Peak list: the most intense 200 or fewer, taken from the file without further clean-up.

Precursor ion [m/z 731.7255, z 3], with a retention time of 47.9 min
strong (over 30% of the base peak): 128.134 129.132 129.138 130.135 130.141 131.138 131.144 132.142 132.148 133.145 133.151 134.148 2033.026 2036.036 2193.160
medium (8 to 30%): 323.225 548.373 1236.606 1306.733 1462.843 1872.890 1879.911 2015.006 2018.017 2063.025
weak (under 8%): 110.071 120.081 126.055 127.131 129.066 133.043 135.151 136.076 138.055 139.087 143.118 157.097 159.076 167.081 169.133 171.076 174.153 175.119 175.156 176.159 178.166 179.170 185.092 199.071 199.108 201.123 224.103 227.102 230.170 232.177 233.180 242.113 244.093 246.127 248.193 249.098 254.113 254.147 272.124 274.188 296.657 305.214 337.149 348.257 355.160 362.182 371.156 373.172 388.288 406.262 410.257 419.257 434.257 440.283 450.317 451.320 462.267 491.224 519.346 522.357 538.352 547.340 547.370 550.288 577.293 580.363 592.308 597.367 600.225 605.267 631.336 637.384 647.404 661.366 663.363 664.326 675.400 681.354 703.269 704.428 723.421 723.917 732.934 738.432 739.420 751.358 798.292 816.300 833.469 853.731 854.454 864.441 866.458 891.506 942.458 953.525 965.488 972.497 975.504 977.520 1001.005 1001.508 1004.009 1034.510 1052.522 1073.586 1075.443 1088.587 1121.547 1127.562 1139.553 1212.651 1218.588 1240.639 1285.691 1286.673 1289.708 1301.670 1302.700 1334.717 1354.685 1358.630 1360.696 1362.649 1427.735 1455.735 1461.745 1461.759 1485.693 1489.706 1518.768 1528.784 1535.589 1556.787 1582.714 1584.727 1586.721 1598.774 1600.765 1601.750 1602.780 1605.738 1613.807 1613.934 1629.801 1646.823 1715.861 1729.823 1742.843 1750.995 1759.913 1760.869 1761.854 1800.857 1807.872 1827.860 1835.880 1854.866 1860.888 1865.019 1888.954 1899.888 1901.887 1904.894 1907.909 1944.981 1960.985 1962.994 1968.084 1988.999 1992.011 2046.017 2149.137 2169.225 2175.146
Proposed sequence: (tmtpro)-ELQGTGSQLGGTTGEK(tmtpro) with a sodium ion in place of a proton (+21.982 Da); the site is not settled (about even)
Precursor neutral mass: 2192.155 Da
Peak labels: 127.131 [reporter]; 128.134 [reporter]; 129.132 [reporter]; 129.138 [reporter]; 130.135 [reporter]; 130.141 [reporter]; 131.138 [reporter]; 131.144 [reporter]; 132.142 [reporter]; 132.148 [reporter]; 133.145 [reporter]; 133.151 [reporter]; 134.148 [reporter]; 135.151 [reporter]; 305.214 [whole tag]; 406.262 [a1]; 434.257 [b1]; 451.320 [y1]; 519.346 [a2]; 547.340 [b2]; 647.404 [a3]; 675.400 [b3]; 833.469 [b5]; 975.504 [y7]; 977.520 [b7]; 1088.587 [y8]; 1360.696 [y11]; 1461.759 [y12]; 1518.768 [y13]; 1629.801 [y14-NH3]; 1646.823 [y14]; 1742.843 [b15]; 1759.913 [y15]; 2193.160 [p]

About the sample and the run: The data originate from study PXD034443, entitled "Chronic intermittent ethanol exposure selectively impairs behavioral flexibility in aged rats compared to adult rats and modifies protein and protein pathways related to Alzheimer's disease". The specimen is from Rattus norvegicus. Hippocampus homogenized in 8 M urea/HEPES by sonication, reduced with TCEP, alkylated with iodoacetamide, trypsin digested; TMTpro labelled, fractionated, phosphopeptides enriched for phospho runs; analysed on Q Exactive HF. Recorded for this sample: material: hippocampus; time: aged (70 weeks old at start); tmt mix: ethanol gavage and water gavage rats; fraction: 21. The peptides result from digestion with trypsin. Tandem mass spectra were obtained on Q Exactive HF.